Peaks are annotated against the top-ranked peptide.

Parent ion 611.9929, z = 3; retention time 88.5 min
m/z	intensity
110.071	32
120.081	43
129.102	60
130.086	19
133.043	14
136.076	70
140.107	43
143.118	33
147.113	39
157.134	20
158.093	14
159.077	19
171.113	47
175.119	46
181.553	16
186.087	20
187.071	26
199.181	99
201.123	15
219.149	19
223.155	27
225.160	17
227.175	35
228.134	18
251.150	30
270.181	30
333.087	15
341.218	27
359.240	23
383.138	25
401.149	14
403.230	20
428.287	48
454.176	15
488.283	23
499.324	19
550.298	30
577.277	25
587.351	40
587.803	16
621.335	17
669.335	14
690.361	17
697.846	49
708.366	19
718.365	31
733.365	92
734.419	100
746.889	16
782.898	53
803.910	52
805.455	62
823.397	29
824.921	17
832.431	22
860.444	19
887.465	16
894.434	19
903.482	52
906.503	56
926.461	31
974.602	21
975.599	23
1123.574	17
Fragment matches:
175.119	y1
359.240	y3
718.365	y7
903.482	y9
587.803	y12^2
669.335	y13^2
697.846	y14^2
733.365	y15^2
782.898	y16^2
171.113	b2
270.181	b3
158.093	y1-NH3
550.298	b12-NH3^2
143.118	a2
228.134	int(VAG)
341.218	int(AVVA)
136.076	imm(Y)
Interpretation: VAVVAGYGDVGKGCAQALR (confidence 99%)
Mods: none
Monoisotopic mass: 1832.9567 Da
Bonds covered: 10 of 18
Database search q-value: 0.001
Source protein: Adenosylhomocysteinase (AHCY, P23526)

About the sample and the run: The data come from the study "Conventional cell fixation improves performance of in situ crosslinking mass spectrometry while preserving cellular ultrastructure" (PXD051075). Species in the dataset: Escherichia coli and Homo sapiens. Conditions of this sample: strain: A549; material: cells; treatment: no fixation; dose: 1 mM labeling reagent; time: 30 min labeling; medium: Ham's F-12K with 10% FBS. Cleavage enzyme: trypsin. The instrument was Orbitrap Eclipse, and the fragmentation method was HCD.